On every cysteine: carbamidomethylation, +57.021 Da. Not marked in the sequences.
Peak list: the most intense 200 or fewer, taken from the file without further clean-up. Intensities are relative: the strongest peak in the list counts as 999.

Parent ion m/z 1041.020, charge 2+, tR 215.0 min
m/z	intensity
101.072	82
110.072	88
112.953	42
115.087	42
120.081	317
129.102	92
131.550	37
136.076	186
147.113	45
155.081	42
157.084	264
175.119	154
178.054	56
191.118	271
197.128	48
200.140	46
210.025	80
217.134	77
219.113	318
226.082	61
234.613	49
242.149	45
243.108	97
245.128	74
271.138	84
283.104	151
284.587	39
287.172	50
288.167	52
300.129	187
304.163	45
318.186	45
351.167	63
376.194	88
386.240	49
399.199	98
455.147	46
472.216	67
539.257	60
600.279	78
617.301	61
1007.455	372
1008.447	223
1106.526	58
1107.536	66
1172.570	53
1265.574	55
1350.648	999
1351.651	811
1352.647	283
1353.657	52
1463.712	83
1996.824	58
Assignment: AFVGNQLPFVGFTYYSNR with an M+1 precursor - 0.90
Chemical formula: C99H138N24O26; Calculated monoisotopic mass: 2079.0214 Da; Cleavages seen: 8 of 17; Organism: Homo sapiens; Precursor neutral mass: 2080.025 Da (M+1 peak); Order not fixed by the main ion series: A1-F2, V3-Q6, P8-F9, G11-Y14, S16-N17
Marked peaks: 101.07 Imm-Q, 120.08 Imm-F, 136.08 Imm-Y, 175.12 y(1), 191.12 a(2), 217.13 internal-PF-CO, 219.11 b(2), 242.15 internal-QL, 243.11 internal-NQ, 245.13 internal-PF, 271.14 internal-VGN, 300.13 internal-GNQ, 304.16 internal-FVG, 376.19 y(3), 399.20 internal-VGNQ, 472.22 b(5)-NH3, 539.26 y(4), 600.28 b(6)-NH3, 617.30 b(6), 1007.46 y(8), 1106.53 y(9), 1107.54 y(9) iso1, 1350.65 y(11), 1351.65 y(11) iso1, 1352.65 y(11) iso2, 1353.66 y(11) iso3

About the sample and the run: The sample derives from Homo sapiens. Sample conditions: material: peripheral blood mononuclear cells; treatment: inflammatory stimulation plus dexamethasone; extract: cytoplasmic proteins. Protein cleavage by trypsin. The spectra were recorded with HCD fragmentation.